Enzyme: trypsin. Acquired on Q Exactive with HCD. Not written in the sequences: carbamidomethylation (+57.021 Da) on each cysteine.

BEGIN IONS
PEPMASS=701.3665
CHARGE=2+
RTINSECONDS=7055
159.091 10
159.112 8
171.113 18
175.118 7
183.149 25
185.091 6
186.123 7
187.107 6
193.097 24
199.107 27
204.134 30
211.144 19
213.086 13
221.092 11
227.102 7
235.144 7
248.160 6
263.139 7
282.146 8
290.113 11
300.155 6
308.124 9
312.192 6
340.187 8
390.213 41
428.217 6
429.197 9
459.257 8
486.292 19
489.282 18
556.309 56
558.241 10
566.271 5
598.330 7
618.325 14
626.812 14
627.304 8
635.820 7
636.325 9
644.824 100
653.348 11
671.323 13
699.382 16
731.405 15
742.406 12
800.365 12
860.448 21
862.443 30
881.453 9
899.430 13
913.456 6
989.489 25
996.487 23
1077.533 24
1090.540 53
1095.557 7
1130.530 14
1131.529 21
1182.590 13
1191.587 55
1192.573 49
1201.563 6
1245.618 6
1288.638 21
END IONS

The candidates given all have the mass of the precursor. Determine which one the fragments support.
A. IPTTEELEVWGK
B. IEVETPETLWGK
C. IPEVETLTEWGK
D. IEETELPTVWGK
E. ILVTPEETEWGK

A
For the b and y ions, the match counts are 15 for A, 5 for B, 7 for C, 6 for D and 4 for E.

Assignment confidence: near certain, 99%
Ions assigned: 159.091 imm. W | 171.113 int. PT-28 | 183.149 a2 | 186.123 y2-18 | 187.107 y2-17 | 199.107 int. PT | 204.134 y2 | 211.144 b2 | 282.146 int. PTT-18 | 300.155 int. PTT | 312.192 b3 | 390.213 y3 | 429.197 int. PTTE | 489.282 y4 | 558.241 int. PTTEE | 618.325 y5 | 635.820 y11-18^2+ | 636.325 y11-18^2+ isotope | 644.824 y11^2+ | 671.323 b6 | 731.405 y6 | 860.448 y7 | 913.456 b8 | 989.489 y8 | 1090.540 y9 | 1191.587 y10 | 1288.638 y11